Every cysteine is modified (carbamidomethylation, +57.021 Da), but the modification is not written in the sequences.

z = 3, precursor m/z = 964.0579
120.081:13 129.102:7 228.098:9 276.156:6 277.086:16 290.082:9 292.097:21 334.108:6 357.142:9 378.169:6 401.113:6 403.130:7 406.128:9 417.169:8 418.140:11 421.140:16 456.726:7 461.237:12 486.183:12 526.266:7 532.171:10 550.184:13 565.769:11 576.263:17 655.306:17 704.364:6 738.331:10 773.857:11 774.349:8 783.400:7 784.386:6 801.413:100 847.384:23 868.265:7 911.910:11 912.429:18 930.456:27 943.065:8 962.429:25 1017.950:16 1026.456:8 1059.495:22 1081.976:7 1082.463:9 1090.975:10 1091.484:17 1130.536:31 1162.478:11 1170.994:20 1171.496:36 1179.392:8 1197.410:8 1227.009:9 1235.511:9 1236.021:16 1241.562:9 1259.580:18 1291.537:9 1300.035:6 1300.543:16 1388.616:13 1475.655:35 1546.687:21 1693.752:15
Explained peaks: y2 +EK at 276.156 | y4 +NA at 461.237 | y5 +D at 576.263 | y6 +K at 704.364 | y7 +P at 801.413 | y8 +E at 930.456 | y9 +E at 1059.495 | y10 +A at 1130.536 | y10^2 at 565.769 | y11 +E at 1259.580 | y12 +E at 1388.616 | y13 +S at 1475.655 | y13^2 at 738.331 | y14 +A at 1546.687 | y14^2 at 773.857 | y15 +F at 1693.752 | y15^2 at 847.384 | y16^2 +E at 911.910 | y17^2 +T at 962.429 | y18^2 +Q at 1026.456 | y19^2 +E at 1090.975 | y20^2 +C at 1170.994 | y21^2 +E at 1235.511 | y22^2 +E at 1300.035 | b3 +SGM(ox) at 292.097 | b4 +E at 421.140 | b5 +E at 550.184 | b10 at 1197.410 | y1-18 at 129.102 | y7-18 at 783.400 | y7-17 at 784.386 | y8-18^2 at 456.726 | y11-18 at 1241.562 | y18-17^2 at 1017.950 | y19-18^2 at 1081.976 | y19-17^2 at 1082.463 | y20-17^2 at 1162.478 | y21-17^2 at 1227.009 | y22-17^2 at 1291.537 | b3-64 at 228.098 | b4-64 at 357.142 | b4-18 at 403.130 | b5-64 at 486.183 | b5-18 at 532.171 | b10-18 at 1179.392 | M(ox)E internal at 277.086 | EC internal at 290.082 | GM(ox)E internal at 334.108 | TEF internal at 378.169 | M(ox)EE internal at 406.128 | CEQ internal at 418.140 | PKDNA internal at 526.266 | PKDNAE internal at 655.306 | F immonium at 120.081 | y19^2 isotope at 1091.484 | y20^2 isotope at 1171.496 | y21^2 isotope at 1236.021 | y22^2 isotope at 1300.543
Match: SGM(ox)EECEQTEFASEEAEEPKDNAEK - almost certain, 99%
Modified residues: oxidation on M3; Monoisotopic mass: 2889.1440 Da; Mass error: +2.7 ppm; Share of listed intensity explained: 94%; Protein match: Endonuclease/exonuclease/phosphatase family protein (TGME49_249030, A0A125YSS0); Residues: 340-364

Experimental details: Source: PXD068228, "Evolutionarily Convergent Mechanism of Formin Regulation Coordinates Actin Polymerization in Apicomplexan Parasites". Sampled organism(s): Toxoplasma gondii ME49. Sample conditions: strain: ME49; extract: in-gel tryptic digest. Protein digestion was performed with trypsin. The instrument was Orbitrap Eclipse.